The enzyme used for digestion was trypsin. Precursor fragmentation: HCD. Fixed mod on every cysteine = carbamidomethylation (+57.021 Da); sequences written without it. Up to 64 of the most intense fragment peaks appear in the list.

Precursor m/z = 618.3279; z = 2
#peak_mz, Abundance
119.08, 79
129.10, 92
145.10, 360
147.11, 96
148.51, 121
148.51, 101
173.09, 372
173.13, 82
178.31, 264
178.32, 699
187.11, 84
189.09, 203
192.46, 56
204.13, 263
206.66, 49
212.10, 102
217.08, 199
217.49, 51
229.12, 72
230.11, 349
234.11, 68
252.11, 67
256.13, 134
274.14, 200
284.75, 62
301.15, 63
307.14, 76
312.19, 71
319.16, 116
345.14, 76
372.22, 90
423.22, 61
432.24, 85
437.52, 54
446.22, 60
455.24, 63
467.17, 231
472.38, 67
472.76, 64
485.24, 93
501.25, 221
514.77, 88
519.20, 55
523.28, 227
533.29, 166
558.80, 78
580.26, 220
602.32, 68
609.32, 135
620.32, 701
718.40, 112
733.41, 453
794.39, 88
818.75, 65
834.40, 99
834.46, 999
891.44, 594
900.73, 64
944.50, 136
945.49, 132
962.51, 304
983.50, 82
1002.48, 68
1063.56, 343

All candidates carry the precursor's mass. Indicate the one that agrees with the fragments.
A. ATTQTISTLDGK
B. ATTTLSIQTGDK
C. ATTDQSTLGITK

Candidate A.

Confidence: near certain
Identified fragments: y1-H2O = 129.10, a2 = 145.10, y1 = 147.11, b2 = 173.09, y2-NH3 = 187.11, int(ST) = 189.09, y2 = 204.13, int(TQ-H2O) = 212.10, int(LD) = 229.12, int(TQ) = 230.11, b3-H2O = 256.13, b3 = 274.14, y3-H2O = 301.15, y3 = 319.16, y4 = 432.24, y9-H2O++ = 472.76, b5-H2O = 485.24, y10-H2O++ = 523.28, y5 = 533.29, y6-H2O = 602.32, precursor-H2O++ = 609.32, y6 = 620.32, y7 = 733.41, y8 = 834.46, y9-H2O = 944.50, y9-NH3 = 945.49, y9 = 962.51, y10 = 1063.56